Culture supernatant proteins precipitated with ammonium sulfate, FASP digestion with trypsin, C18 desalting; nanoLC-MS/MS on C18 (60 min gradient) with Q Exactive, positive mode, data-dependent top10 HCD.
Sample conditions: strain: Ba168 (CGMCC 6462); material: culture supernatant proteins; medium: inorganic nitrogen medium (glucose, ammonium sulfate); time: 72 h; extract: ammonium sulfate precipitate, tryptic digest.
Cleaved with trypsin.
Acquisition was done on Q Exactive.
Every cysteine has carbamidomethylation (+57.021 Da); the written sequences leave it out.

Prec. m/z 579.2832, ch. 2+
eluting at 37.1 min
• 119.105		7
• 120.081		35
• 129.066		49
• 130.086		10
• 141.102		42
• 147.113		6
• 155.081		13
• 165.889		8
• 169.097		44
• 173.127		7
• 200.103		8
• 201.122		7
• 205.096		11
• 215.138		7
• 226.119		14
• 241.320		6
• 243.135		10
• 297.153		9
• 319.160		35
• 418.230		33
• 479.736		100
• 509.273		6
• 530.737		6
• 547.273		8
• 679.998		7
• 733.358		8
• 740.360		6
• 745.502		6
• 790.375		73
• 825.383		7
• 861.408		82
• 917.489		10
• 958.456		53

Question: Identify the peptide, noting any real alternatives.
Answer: AGAPAGWEVGDK (high)

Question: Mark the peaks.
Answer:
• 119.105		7 ?
• 120.081		35 ?
• 129.066		49 b2
• 130.086		10 y1-NH3
• 141.102		42 int(AP-CO)
• 147.113		6 y1
• 155.081		13 ?
• 165.889		8 ?
• 169.097		44 int(AP)
• 173.127		7 ?
• 200.103		8 b3
• 201.122		7 ?
• 205.096		11 ?
• 215.138		7 ?
• 226.119		14 int(GAP)
• 241.320		6 ?
• 243.135		10 ?
• 297.153		9 b4
• 319.160		35 y3
• 418.230		33 y4
• 479.736		100 y9^2
• 509.273		6 ?
• 530.737		6 ?
• 547.273		8 y5
• 679.998		7 ?
• 733.358		8 y6
• 740.360		6 ?
• 745.502		6 ?
• 790.375		73 y7
• 825.383		7 ?
• 861.408		82 y8
• 917.489		10 ?
• 958.456		53 y9

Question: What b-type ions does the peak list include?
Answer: b2, b3 and b4.

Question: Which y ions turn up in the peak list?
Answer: y1, y3, y4, y5, y6, y7, y8 and y9.

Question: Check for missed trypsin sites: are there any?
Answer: Zero.